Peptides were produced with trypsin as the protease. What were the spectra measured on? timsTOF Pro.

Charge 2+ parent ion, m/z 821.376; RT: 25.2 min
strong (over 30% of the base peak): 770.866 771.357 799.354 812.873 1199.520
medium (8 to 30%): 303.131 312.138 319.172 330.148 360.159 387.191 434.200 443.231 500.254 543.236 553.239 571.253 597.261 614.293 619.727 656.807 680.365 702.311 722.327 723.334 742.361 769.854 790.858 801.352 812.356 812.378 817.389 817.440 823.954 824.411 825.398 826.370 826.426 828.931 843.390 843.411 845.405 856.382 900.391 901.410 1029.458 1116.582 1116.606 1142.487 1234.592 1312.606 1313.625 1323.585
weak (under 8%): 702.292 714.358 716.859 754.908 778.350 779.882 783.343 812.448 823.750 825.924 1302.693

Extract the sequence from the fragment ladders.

The 2+ precursor at m/z 821.376 corresponds to a neutral mass of 1640.737 Da.

y ions read from the C-terminal end; the starting point is water plus a proton (19.018):
y? 319.172: +300.154 = a stretch of undetermined residues
y? 434.200: +115.028 = D
y? 571.253: +137.053 = H
y? 702.292: +131.039 = M
y? 799.354: +97.062 = P
y? 900.391: +101.037 = T
y? 1142.487: +242.096 = a gap that could be N + Q
y? 1199.520: +57.033 = G
y? 1312.606: +113.086 = L/I
Beyond the last y ion, up to the whole peptide (MH+): 329.14 = a stretch of undetermined residues

The b-ion series, read from the N-terminus, with a start of 1.007 (one proton):
b? 330.148: +329.141 = a stretch of undetermined residues
b? 443.231: +113.083 = L/I
b? 500.254: +57.023 = G
b? 614.293: +114.039 = N
b? 742.361: +128.068 = Q
b? 843.411: +101.050 = T
b? 1323.585: +480.174 = a stretch of undetermined residues
Step from the last b ion to MH+ less water: 300.15 = a stretch of undetermined residues

These singly charged ions give only part of the sequence: [329.141]LGNQTPMHD[300.154]. L = Leu or Ile.

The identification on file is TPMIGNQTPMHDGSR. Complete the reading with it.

TPM accounts for the 329.141 gap (calc. 329.141).
GSR accounts for the 300.154 gap (calc. 300.155).
Whole peptide: calculated 1640.740 Da, measured 1640.737.

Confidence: 0.99
Peak assignments: b3-H2O (312.138); y3 (319.172); b3 (330.148); y4 (434.200); b4 (443.231); b5 (500.254); y5-H2O (553.239); y5 (571.253); b6-NH3 (597.261); b6 (614.293); y12++ (656.807); y6 (702.292); a7 (714.358); y13++ (722.327); b7 (742.361); y14++ (770.866); y7 (799.354); prec-H2O++ (812.378); prec-NH3++ (812.873); b8-H2O (825.398); b8-NH3 (826.370); b8 (843.411); y8 (900.391); y10 (1142.487); y11 (1199.520); y12 (1312.606); b12 (1323.585)